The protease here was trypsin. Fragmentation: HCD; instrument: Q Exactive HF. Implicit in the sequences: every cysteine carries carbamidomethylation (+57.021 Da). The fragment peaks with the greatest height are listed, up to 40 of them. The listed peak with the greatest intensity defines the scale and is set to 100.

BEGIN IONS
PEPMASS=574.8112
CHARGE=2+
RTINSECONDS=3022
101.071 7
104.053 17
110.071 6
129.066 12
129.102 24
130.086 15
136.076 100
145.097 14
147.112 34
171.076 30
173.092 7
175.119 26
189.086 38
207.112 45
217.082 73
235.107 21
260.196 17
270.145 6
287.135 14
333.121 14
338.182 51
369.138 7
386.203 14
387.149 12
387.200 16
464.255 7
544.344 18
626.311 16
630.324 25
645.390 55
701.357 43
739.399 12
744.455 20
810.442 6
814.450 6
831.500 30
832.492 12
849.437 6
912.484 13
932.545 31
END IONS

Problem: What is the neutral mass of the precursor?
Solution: Neutral mass: 1147.608 Da; formula: (m/z − 1.00728) × 2.

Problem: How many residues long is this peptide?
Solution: Peptide length = 11 residues.

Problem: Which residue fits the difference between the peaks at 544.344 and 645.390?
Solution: That is a gap of 101.046, so it matches threonine (T) (residue mass 101.048).

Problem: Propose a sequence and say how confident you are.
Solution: TDTSVTGQVLK (0.99)

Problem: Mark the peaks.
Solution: 147.11: y1+ | 260.20: y2+ | 544.34: y5+ | 645.39: y6+ | 744.46: y7+ | 831.50: y8+ | 932.55: y9+ | 217.08: b2+ | 129.10: y1-H2O+ | 130.09: y1-NH3+ | 387.15: b4-H2O+ | 189.09: a2+ | 287.14: internal TGQ | 386.20: internal VTGQ | 101.07: Q immonium

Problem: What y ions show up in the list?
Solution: y1, y2, y5, y6, y7, y8 and y9.

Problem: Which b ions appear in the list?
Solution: b2.

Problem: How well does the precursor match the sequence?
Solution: The mass error is -0.5 ppm, as the calculated m/z is 574.8115.